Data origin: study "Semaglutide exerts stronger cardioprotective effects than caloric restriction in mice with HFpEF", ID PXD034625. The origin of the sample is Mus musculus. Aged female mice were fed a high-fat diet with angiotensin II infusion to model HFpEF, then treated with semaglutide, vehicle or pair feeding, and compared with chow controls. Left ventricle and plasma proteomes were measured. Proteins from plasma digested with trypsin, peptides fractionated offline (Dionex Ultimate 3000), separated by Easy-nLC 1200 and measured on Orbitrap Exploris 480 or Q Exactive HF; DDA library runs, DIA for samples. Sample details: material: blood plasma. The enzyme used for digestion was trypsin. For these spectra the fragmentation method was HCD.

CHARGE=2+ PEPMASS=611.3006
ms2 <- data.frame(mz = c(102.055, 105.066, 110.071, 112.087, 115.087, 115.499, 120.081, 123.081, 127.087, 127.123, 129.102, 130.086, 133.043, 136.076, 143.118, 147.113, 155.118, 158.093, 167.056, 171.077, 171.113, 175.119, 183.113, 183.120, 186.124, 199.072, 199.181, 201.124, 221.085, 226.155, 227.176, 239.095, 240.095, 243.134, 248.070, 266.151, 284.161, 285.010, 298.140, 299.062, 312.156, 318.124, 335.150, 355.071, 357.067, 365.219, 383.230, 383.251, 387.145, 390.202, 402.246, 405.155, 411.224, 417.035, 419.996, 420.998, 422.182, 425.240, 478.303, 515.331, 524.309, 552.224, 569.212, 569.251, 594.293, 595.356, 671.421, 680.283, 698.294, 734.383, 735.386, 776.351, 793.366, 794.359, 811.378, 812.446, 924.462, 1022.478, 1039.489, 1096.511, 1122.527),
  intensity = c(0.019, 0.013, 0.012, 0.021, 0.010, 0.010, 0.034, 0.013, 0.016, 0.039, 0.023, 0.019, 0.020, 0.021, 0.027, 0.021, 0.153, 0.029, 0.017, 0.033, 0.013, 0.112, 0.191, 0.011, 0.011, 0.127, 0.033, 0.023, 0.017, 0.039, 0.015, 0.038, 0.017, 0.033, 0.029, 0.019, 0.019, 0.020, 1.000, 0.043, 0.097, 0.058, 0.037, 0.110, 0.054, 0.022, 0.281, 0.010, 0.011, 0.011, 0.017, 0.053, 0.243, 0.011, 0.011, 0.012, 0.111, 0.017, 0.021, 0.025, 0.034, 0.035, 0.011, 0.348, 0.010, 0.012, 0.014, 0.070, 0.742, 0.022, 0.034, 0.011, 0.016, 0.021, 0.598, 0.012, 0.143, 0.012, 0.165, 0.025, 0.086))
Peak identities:
m/z 175.12: y1
m/z 335.15: y2
m/z 422.18: y3
m/z 569.25: y4
m/z 698.29: y5
m/z 811.38: y6
m/z 924.46: y7
m/z 1039.49: y8
m/z 1096.51: y9
m/z 183.11: b2
m/z 298.14: b3
m/z 411.22: b4
m/z 524.31: b5
m/z 158.09: y1-NH3
m/z 318.12: y2-NH3
m/z 405.16: y3-NH3
m/z 552.22: y4-NH3
m/z 680.28: y5-H2O
m/z 793.37: y6-H2O
m/z 794.36: y6-NH3
m/z 155.12: a2
m/z 383.23: a4
m/z 199.18: internal LL-CO
m/z 227.18: internal LL
m/z 243.13: internal LE
m/z 248.07: internal SC(+57.02)
m/z 390.20: internal LEF
m/z 102.06: E immonium
m/z 112.09: R-NH3 immonium
m/z 120.08: F immonium
m/z 133.04: C(cam) immonium
Interpretation: (+26.02)-VGDLLEFSC(+57.02)R 85%
Theoretical neutral mass: 1220.5860 Da | Precursor error: +0.6 ppm | Bonds covered: 9 of 9 | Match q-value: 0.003 | Taxon: Mus musculus | Order not shown by the fragments: none